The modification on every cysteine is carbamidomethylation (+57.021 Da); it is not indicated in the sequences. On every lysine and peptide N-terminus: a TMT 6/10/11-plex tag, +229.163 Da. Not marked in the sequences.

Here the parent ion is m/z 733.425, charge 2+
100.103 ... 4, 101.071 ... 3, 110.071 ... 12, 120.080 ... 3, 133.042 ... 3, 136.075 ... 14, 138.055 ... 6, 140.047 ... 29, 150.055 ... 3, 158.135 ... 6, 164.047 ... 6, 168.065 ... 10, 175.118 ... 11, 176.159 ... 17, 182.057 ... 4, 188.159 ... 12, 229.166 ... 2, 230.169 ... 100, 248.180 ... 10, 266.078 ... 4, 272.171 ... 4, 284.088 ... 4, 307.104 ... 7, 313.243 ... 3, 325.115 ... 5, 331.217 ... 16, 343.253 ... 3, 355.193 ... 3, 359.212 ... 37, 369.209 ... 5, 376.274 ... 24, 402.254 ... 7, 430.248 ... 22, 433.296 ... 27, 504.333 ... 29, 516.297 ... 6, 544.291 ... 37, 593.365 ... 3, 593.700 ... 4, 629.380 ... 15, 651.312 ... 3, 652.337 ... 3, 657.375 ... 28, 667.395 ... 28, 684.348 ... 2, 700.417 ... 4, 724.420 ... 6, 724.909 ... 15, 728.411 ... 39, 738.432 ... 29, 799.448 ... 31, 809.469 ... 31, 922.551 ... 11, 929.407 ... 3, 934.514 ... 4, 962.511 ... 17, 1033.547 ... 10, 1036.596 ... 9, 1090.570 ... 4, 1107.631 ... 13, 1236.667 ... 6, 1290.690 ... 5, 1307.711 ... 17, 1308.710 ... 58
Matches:
- EANLAAYAGK - firm
Modifications: only the fixed ones | Formula: C60[13C]8H110N14[15N]2O19 | Monoisotopic mass: 1464.8342 Da | Matched intensity: 68% | Source protein: Dihydrolipoyl dehydrogenase (NEMVEDRAFT_v1g177276, A7RFT6) | Taxon: Nematostella vectensis | Measured neutral mass: 1464.835 Da | Order taken from the database: none
Assigned peaks: y1 = 376.274; y2 = 433.296; y3 = 504.333; y4 = 667.395; y5 = 738.432; y6 = 809.469; y7 = 922.551; y8 = 1036.596; y9 = 1107.631; b1 = 359.212; b2 = 430.248; b3 = 544.291; b4 = 657.375; b5 = 728.411; b6 = 799.448; b7 = 962.511; b8 = 1033.547; b9 = 1090.570; a1 = 331.217; a2 = 402.254; a3 = 516.297; a4 = 629.380; a5 = 700.417; a7 = 934.514; parent-H2O++ = 724.420; parent-NH3++ = 724.909; Imm-Y = 136.075; cleaved tag = 230.169

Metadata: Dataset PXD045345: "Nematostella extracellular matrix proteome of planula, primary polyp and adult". The sample originates from Nematostella vectensis. Experimental condition: material: decellularized mesoglea (extracellular matrix). The proteins had been digested by trypsin. The instrument was Q Exactive.